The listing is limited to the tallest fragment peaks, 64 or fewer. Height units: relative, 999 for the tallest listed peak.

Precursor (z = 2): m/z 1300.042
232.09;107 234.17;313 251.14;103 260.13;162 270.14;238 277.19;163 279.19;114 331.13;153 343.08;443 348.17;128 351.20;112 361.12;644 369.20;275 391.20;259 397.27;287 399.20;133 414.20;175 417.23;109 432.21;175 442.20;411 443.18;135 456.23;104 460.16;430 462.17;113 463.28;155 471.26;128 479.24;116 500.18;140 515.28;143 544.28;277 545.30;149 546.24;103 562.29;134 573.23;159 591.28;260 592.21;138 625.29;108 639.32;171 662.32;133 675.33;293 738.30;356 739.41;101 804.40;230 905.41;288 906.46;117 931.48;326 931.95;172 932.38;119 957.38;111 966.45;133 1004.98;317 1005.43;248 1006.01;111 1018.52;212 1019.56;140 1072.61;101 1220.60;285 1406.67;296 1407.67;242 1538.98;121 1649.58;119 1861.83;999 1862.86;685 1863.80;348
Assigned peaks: 234.17 y2 +SK, 397.27 y3 +Y, 544.28 y4 +F, 675.33 y5 +M, 804.40 y6 +E, 905.41 y7 +T, 1018.52 y8 +I, 1220.60 y10 +SD, 1406.67 y12 +GE, 1649.58 y14 +NE, 1861.83 y16 +PD, 931.48 y16²⁺, 1004.98 y17²⁺ +F, 361.12 b3 +EAC[+57.0215], 460.16 b4 +V, 591.28 b5 +M, 738.30 b6 +F, 343.08 b3-H2O, 442.20 b4-H2O, 573.23 b5-H2O, 432.21 a4, 443.18 b4-H2O 13C, 739.41 b6 13C, 906.46 y7 13C, 1019.56 y8 13C, 1407.67 y12 13C, 1862.86 y16 13C
Top candidate: EAC[+57.0215]VMFPDNEGESDITEMFYSK - 99%
Theoretical neutral mass: 2598.0600 Da
Explained intensity: 61%
Protein match: Transcriptional regulator, ArsR family (Nmar_1352, A9A2K9)
Residues: 216-237

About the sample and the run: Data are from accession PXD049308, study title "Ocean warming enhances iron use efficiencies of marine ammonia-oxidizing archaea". Sample organism: Nitrosopumilus maritimus SCM1. Sample details: strain: SCM1; material: whole cells; medium: trace metal clean medium with 1 mM ammonia. Proteins were cut into peptides with trypsin. Tandem mass spectra were obtained on Orbitrap Fusion. The fragment scans are low resolution (about ±0.5 m/z).